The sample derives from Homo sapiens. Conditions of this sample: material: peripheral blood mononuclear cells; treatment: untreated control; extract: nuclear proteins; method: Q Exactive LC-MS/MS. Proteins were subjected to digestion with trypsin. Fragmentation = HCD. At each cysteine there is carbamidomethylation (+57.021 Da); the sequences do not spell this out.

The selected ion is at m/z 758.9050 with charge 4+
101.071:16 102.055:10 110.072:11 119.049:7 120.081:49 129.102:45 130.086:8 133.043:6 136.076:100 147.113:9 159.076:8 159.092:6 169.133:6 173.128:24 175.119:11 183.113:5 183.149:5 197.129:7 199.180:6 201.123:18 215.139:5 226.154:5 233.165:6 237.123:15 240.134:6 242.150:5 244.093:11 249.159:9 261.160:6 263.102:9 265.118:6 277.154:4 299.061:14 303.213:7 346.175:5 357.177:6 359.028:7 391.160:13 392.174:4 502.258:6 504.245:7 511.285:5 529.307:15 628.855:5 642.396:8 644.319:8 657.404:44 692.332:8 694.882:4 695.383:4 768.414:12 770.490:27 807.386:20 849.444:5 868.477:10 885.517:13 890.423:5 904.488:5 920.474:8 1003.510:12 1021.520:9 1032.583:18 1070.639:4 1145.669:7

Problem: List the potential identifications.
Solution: ASEKLDYITYLSIFDQLFDIPKERK 99%

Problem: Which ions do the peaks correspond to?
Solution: Q immonium at 101.071 | E immonium at 102.055 | F immonium at 120.081 | y1-18 at 129.102 | y1-17 at 130.086 | Y immonium at 136.076 | y1 at 147.113 | b2 at 159.076 | LS-28 internal at 173.128 | LS-18 internal at 183.113 | IT-18 internal at 197.129 | LS internal at 201.123 | IT internal at 215.139 | PK internal at 226.154 | IF-28 internal at 233.165 | TY-28 internal at 237.123 | QL internal at 242.150 | DQ internal at 244.093 | YI-28 internal at 249.159 | IF internal at 261.160 | FD internal at 263.102 | TY internal at 265.118 | YI internal at 277.154 | y2 at 303.213 | DQL internal at 357.177 | FDQ internal at 391.160 | b9-18^2+ at 502.258 | IFDQ internal at 504.245 | b5-18 at 511.285 | y10-17^2+ at 628.855 | b6 at 644.319 | y5 at 657.404 | y11^2+ at 694.882 | y11^2+ isotope at 695.383 | y12^2+ at 768.414 | y6 at 770.490 | b7 at 807.386 | y14^2+ at 868.477 | y7 at 885.517 | b8 at 920.474 | b9-18 at 1003.510 | b9 at 1021.520 | y8 at 1032.583 | y9 at 1145.669

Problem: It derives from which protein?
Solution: Splicing factor 3A subunit 3 (SF3A3, Q12874), residues 154 to 178.